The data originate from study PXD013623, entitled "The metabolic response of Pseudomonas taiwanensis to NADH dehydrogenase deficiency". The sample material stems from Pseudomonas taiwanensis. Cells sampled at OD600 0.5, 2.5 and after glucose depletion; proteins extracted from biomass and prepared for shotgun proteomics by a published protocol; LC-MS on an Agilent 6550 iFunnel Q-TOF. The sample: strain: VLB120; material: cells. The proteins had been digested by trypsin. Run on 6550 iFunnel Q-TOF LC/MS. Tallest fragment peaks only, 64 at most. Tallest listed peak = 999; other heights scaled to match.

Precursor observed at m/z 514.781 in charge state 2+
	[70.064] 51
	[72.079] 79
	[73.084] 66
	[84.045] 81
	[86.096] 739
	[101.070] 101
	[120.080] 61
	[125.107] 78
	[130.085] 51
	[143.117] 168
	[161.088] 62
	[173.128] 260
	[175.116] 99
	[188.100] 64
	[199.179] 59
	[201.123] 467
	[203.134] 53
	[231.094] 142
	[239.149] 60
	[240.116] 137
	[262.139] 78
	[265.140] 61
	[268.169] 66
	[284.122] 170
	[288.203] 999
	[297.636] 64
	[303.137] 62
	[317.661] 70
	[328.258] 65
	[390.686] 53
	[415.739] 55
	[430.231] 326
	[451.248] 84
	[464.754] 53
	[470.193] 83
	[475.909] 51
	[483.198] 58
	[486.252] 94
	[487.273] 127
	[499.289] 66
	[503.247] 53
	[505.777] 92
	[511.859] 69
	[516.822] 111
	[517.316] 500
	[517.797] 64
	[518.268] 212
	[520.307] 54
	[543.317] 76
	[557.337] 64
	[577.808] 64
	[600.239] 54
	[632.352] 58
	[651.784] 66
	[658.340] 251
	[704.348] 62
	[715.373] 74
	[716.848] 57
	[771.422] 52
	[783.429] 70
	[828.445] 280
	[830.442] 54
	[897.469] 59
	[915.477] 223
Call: LSGIDLPADK
Match probability: 99%
PTMs: none; Bonds covered: 7 of 9; Source protein: oligopeptidase A (prlC, A0A7L9GJ02); Species: Pseudomonas taiwanensis; Precursor neutral mass: 1027.547 Da; Order not fixed by the main ion series: P7-A8, D9-K10
Assigned peaks:
- 86.096: imm. L/I
- 201.123: b2
- 430.231: y4
- 828.445: y8
- 173.128: a2
- 658.340: y6
- 915.477: y9
- 284.122: int. PAD
- 486.252: b5
- 505.777: precursor-18^2
- 262.139: y2
- 543.317: y5
- 897.469: y9-18
- 771.422: y7
- 130.085: y1-17
- 70.064: imm. P